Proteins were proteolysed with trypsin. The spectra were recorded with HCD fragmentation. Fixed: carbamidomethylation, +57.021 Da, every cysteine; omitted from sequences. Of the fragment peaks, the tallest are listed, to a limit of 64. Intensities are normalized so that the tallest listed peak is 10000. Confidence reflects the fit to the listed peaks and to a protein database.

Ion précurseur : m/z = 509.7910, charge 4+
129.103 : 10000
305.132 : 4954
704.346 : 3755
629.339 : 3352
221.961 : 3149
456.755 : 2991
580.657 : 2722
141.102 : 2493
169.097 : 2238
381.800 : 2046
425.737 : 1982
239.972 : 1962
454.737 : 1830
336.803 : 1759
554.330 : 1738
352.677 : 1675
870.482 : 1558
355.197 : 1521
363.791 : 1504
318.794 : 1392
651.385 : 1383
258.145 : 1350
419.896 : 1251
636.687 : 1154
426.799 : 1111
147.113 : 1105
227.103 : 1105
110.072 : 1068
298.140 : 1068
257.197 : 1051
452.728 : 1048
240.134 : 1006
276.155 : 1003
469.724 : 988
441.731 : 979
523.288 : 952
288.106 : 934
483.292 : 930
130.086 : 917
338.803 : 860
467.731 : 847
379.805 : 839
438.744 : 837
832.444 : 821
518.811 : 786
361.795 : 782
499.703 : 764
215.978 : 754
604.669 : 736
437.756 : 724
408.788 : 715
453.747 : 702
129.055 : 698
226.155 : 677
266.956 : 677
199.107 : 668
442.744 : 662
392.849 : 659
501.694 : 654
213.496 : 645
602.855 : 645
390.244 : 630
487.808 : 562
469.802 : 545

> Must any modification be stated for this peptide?
Modifications to report: none.

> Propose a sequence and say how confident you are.
KPAPEKKPAEKKPTTEEK
Certainty: 0.99

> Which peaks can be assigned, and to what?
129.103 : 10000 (y1-H2O)
305.132 : 4954 (unassigned)
704.346 : 3755 (y6)
629.339 : 3352 (y11++)
221.961 : 3149 (unassigned)
456.755 : 2991 (unassigned)
580.657 : 2722 (y15+++)
141.102 : 2493 (unassigned)
169.097 : 2238 (unassigned)
381.800 : 2046 (unassigned)
425.737 : 1982 (unassigned)
239.972 : 1962 (unassigned)
454.737 : 1830 (unassigned)
336.803 : 1759 (unassigned)
554.330 : 1738 (int(PAEKK))
352.677 : 1675 (y6++)
870.482 : 1558 (y15++)
355.197 : 1521 (int(PEK))
363.791 : 1504 (unassigned)
318.794 : 1392 (unassigned)
651.385 : 1383 (b6)
258.145 : 1350 (y2-H2O)
419.896 : 1251 (y11+++)
636.687 : 1154 (y17+++)
426.799 : 1111 (unassigned)
147.113 : 1105 (y1)
227.103 : 1105 (unassigned)
110.072 : 1068 (unassigned)
298.140 : 1068 (int(APE))
257.197 : 1051 (unassigned)
452.728 : 1048 (unassigned)
240.134 : 1006 (unassigned)
276.155 : 1003 (y2)
469.724 : 988 (unassigned)
441.731 : 979 (unassigned)
523.288 : 952 (b5)
288.106 : 934 (unassigned)
483.292 : 930 (int(PEKK))
130.086 : 917 (y1-NH3)
338.803 : 860 (unassigned)
467.731 : 847 (unassigned)
379.805 : 839 (unassigned)
438.744 : 837 (unassigned)
832.444 : 821 (y7)
518.811 : 786 (unassigned)
361.795 : 782 (unassigned)
499.703 : 764 (unassigned)
215.978 : 754 (unassigned)
604.669 : 736 (unassigned)
437.756 : 724 (unassigned)
408.788 : 715 (unassigned)
453.747 : 702 (unassigned)
129.055 : 698 (unassigned)
226.155 : 677 (b2)
266.956 : 677 (unassigned)
199.107 : 668 (unassigned)
442.744 : 662 (unassigned)
392.849 : 659 (unassigned)
501.694 : 654 (unassigned)
213.496 : 645 (unassigned)
602.855 : 645 (b11++)
390.244 : 630 (b7++)
487.808 : 562 (unassigned)
469.802 : 545 (unassigned)

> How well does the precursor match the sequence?
Compared with the calculated m/z (509.7901), the error amounts to +1.7 ppm.